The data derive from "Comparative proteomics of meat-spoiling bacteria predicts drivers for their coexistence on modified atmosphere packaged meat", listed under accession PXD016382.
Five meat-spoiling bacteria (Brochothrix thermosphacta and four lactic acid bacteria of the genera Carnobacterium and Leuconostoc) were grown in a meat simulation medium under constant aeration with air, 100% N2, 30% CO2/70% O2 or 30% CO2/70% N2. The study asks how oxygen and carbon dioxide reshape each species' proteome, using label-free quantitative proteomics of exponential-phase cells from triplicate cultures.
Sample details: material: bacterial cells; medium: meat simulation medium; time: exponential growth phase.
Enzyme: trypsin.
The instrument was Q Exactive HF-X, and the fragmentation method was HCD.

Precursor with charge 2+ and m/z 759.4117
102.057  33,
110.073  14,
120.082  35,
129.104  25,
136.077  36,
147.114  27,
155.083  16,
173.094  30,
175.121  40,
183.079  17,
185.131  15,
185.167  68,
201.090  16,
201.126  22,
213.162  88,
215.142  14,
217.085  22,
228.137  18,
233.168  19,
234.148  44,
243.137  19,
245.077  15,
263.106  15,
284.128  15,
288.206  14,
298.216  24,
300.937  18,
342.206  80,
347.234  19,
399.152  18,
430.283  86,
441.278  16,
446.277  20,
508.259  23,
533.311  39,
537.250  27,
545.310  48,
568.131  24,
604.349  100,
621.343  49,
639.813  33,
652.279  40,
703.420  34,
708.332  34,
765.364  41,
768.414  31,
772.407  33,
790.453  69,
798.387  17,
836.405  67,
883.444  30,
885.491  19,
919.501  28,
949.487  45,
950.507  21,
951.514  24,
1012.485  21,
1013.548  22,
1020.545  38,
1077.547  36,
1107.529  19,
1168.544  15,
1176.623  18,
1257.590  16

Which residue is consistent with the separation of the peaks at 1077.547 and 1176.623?
A difference of 99.076 is observed; it matches valine (V), residue mass 99.068.

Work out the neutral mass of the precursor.
Using (m/z − 1.00728) × 2, the mass is 1516.809 Da.

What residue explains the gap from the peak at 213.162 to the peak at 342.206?
Here the gap is 129.044, a match for glutamate (E) with its residue mass of 129.043.

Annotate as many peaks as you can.
102.06 [imm(E)], 175.12 [y1], 185.17 [a2], 213.16 [b2], 298.22 [int. LAI], 342.21 [b3], 441.28 [b4], 537.25 [y5], 652.28 [y6], 765.36 [y7], 772.41 [y8-CH4SO], 836.41 [y8], 885.49 [y9-CH4SO], 949.49 [y9], 1013.55 [y10-CH4SO], 1077.55 [y10], 1176.62 [y11]

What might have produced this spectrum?
VLEVQLAIDTGM[Oxidation]GR
Confidence: 99%
Apparently also in the isolation window: HQEILFDESSATESVASAVTR (3+, m/z 759.71): 446.28 [y4], 508.26 [b4], 533.31 [y5], 604.35 [y6], 621.34 [b5], 703.42 [y7], 768.41 [b6], 790.45 [y8], 883.44 [b7], 919.50 [y9], 1012.49 [b8], 1020.55 [y10], 1257.59 [b11]